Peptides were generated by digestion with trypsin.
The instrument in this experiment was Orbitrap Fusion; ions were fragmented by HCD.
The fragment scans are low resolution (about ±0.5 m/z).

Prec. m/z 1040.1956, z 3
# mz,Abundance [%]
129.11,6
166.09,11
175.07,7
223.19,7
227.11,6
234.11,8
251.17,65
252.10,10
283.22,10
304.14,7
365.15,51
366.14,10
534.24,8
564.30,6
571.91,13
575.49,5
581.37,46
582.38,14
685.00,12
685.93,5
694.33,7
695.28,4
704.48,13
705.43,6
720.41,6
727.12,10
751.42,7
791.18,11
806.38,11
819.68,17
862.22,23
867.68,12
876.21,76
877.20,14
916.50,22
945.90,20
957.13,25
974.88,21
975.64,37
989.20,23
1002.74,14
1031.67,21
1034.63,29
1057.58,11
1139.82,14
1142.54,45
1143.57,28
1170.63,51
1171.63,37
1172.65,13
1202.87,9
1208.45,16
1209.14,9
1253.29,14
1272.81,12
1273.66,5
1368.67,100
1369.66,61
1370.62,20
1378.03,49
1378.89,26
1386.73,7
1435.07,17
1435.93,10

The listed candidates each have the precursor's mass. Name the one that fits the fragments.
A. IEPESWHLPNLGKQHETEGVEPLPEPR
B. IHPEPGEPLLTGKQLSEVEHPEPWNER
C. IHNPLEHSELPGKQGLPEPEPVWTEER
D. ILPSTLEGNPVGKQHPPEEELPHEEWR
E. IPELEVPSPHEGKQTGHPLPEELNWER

C fits best.

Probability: 0.99
Assignments: y1+ 175.07, a2+ 223.19, b2-NH3+ 234.11, b2+ 251.17, y2+ 304.14, b3+ 365.15, b3+ isotope 366.14, y4+ 534.24, y9++ 571.91, b5+ 575.49, y11++ 685.00, b6+ 704.48, b6+ isotope 705.43, y5+ 720.41, b13++ 727.12, b14++ 791.18, b15++ 819.68, b16++ 876.21, y7+ 916.50, y25+++ 957.13, y17++ 974.88, b18++ 989.20, y26+++ 1002.74, y18++ 1031.67, b9+ 1057.58, y20++ 1139.82, y9+ 1142.54, y9+ isotope 1143.57, b10+ 1170.63, b10+ isotope 1171.63, y21++ 1208.45, y22++ 1272.81, y11+ 1368.67, y11+ isotope 1369.66, y24++ 1378.03, y25++ 1435.07